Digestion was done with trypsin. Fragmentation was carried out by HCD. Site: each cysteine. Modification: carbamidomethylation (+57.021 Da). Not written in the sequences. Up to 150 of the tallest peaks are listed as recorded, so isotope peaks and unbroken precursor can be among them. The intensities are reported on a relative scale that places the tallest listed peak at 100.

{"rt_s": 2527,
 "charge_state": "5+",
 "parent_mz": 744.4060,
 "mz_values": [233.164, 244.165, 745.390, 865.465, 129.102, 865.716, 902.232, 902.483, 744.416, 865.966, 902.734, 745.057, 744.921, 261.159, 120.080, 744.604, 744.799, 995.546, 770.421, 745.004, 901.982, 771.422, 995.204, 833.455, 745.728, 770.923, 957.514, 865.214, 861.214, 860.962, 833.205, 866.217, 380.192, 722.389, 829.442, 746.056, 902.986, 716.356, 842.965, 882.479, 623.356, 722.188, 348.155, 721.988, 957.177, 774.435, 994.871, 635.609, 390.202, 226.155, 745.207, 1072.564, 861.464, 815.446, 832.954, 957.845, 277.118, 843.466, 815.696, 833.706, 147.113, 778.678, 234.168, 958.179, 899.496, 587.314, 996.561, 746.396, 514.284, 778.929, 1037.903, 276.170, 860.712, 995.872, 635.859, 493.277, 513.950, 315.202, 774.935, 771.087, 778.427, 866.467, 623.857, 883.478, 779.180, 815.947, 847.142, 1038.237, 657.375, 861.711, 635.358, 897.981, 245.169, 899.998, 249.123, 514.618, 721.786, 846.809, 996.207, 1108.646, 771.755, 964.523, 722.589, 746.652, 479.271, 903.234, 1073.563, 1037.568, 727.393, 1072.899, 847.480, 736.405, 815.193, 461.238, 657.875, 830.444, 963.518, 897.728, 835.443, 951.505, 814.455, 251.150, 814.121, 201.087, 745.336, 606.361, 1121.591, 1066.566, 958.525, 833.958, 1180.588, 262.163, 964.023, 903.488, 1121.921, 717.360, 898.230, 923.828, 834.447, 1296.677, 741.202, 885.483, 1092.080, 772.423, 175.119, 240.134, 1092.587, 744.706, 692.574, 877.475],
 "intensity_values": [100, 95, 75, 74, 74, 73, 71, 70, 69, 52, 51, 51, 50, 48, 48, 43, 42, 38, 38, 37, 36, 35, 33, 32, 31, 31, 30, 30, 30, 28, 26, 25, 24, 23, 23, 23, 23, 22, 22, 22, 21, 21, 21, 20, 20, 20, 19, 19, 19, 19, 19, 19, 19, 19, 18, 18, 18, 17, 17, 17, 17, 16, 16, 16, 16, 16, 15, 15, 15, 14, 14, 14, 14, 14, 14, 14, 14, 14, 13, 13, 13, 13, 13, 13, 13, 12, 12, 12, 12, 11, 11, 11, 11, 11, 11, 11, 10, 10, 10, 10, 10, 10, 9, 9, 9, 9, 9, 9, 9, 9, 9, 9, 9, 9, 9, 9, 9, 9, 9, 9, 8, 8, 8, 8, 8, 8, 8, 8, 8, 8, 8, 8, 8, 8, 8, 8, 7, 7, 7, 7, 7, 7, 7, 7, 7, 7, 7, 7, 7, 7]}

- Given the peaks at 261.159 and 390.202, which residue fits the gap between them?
  It works out to 129.043, which fits glutamate (E) (residue mass 129.043).

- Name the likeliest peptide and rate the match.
  IFEAFKLTDDVKKEKEKEPEKLDKLENSAAPK, 99%

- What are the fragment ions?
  [(147.11, "y1"), (244.17, "y2"), (315.20, "y3"), (587.31, "y6"), (716.36, "y7"), (829.44, "y8"), (479.27, "y9 2+"), (1072.56, "y10"), (657.38, "y12 2+"), (770.42, "y14 2+"), (513.95, "y14 3+"), (963.52, "y17 2+"), (1092.08, "y19 2+"), (771.09, "y20 3+"), (846.81, "y22 3+"), (957.18, "y25 3+"), (994.87, "y26 3+"), (1037.57, "y27 3+"), (721.79, "y31 5+"), (261.16, "b2"), (390.20, "b3"), (461.24, "b4"), (736.41, "b6"), (1180.59, "b10"), (832.95, "b14 2+"), (129.10, "y1-H2O"), (226.16, "y2-H2O"), (233.16, "a2"), (240.13, "int. AAP"), (348.16, "int. FEA"), (120.08, "F immonium"), (234.17, "a2 isotope"), (245.17, "y2 isotope"), (262.16, "b2 isotope"), (514.28, "y14 3+ isotope"), (514.62, "y14 3+ 2nd isotope"), (657.88, "y12 2+ isotope"), (717.36, "y7 isotope"), (721.99, "y31 5+ isotope"), (722.19, "y31 5+ 2nd isotope"), (722.39, "y31 5+ 3rd isotope"), (770.92, "y14 2+ isotope"), (771.42, "y20 3+ isotope"), (771.76, "y20 3+ 2nd isotope"), (830.44, "y8 isotope"), (833.46, "b14 2+ isotope"), (833.96, "b14 2+ 2nd isotope"), (847.14, "y22 3+ isotope"), (847.48, "y22 3+ 2nd isotope"), (957.51, "y25 3+ isotope"), (957.85, "y25 3+ 2nd isotope"), (958.18, "y25 3+ 3rd isotope"), (964.02, "y17 2+ isotope"), (964.52, "y17 2+ 2nd isotope"), (995.20, "y26 3+ isotope"), (995.55, "y26 3+ 2nd isotope"), (1037.90, "y27 3+ isotope"), (1038.24, "y27 3+ 2nd isotope"), (1073.56, "y10 isotope"), (1092.59, "y19 2+ isotope")]